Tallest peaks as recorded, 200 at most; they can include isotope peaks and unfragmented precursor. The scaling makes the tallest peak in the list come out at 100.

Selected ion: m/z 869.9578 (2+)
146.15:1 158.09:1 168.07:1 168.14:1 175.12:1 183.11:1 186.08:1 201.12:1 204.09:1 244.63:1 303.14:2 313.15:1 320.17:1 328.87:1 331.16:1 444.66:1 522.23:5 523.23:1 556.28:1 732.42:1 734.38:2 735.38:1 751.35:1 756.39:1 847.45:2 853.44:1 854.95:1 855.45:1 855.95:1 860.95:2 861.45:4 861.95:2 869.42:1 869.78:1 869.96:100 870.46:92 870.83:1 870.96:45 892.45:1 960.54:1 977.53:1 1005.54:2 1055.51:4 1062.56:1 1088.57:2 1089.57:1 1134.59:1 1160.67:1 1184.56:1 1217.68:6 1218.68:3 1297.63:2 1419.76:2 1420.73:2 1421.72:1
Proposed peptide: YRSDGSLLLGASSLSGR 0.99
Modified residues: none | Molecular formula: C73H123N23O26 | Theoretical neutral mass: 1737.9010 Da | Backbone bonds with an ion: 9 of 16 | Species: Rattus norvegicus | Order taken from the database: Y1-R2, S3-D4, S6-L7, A11-L14, S15-G16
Annotated peaks:
* 175.12 = y1 +R
* 734.38 = y8
* 847.45 = y9 +L
* 960.54 = y10 +L
* 1160.67 = y12 +SL
* 1217.68 = y13 +G
* 1419.76 = y15 +SD
* 320.17 = b2 +YR
* 522.23 = b4 +SD
* 892.45 = b8
* 1005.54 = b9 +L
* 1062.56 = b10 +G
* 1420.73 = b14
* 158.09 = y1-NH3
* 303.14 = b2-NH3
* 860.95 = p-H2O++
* 861.45 = p-NH3++
* 869.96 = p++
* 183.11 = int SL-H2O
* 201.12 = int SL
* 523.23 = b4 13C
* 735.38 = y8 13C
* 861.95 = p-NH3++ 13C
* 870.46 = p++ 13C
* 870.96 = p++ 13C2
* 1218.68 = y13 13C
* 1421.72 = b14 13C

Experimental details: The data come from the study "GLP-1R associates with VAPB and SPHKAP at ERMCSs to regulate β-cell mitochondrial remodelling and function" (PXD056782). The specimen is from Rattus norvegicus. Sample details: material: beta cell line (insulinoma cells); extract: anti-FLAG co-immunoprecipitate, on-bead tryptic digest. Digestion was done with trypsin. Precursors were fragmented using HCD; instrument: Q Exactive.